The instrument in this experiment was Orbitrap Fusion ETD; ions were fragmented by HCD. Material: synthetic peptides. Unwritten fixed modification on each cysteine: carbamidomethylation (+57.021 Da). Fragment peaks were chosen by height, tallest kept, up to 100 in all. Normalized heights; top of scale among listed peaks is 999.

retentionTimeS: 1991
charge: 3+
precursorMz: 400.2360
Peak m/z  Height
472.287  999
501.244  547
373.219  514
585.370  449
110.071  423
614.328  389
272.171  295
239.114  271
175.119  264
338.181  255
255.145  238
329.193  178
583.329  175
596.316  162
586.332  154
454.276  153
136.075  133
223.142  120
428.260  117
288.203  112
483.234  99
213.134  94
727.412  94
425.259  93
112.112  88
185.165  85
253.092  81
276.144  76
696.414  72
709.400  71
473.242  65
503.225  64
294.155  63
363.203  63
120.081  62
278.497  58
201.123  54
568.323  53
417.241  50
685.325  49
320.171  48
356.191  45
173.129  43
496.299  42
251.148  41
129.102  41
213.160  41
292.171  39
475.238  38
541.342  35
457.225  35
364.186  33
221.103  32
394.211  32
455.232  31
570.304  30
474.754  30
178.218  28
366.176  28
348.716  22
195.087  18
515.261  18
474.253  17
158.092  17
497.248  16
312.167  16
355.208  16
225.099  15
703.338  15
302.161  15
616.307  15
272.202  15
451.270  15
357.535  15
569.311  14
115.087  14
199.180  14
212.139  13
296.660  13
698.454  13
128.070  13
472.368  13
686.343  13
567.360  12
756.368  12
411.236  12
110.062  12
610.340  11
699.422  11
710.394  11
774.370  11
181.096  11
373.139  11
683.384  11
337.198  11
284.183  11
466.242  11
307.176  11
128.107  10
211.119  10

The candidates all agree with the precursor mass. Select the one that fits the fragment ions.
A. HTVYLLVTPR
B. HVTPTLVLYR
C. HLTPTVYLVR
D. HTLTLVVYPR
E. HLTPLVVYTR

It is A, HTVYLLVTPR. Matched b and y ions: 11 for A, 3 for B, 2 for C, 3 for D and 2 for E.

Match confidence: high, 99%
What each peak is: 175.12 y1, 272.17 y2, 373.22 y3, 472.29 y4, 585.37 y5, 698.45 y6, 239.11 b2, 338.18 b3, 501.24 b4, 614.33 b5, 727.41 b6, 158.09 y1-NH3, 255.15 y2-NH3, 355.21 y3-H2O, 356.19 y3-NH3, 454.28 y4-H2O, 567.36 y5-H2O, 284.18 y5-H2O++, 221.10 b2-H2O, 320.17 b3-H2O, 483.23 b4-H2O, 596.32 b5-H2O, 709.40 b6-H2O, 211.12 a2, 586.33 a5, 699.42 a6, 173.13 internal TV-CO, 185.17 internal LV-CO, 201.12 internal TV, 213.16 internal LV, 364.19 internal TVY, 110.07 imm H, 136.08 imm Y, 710.39 b6-H2O iso1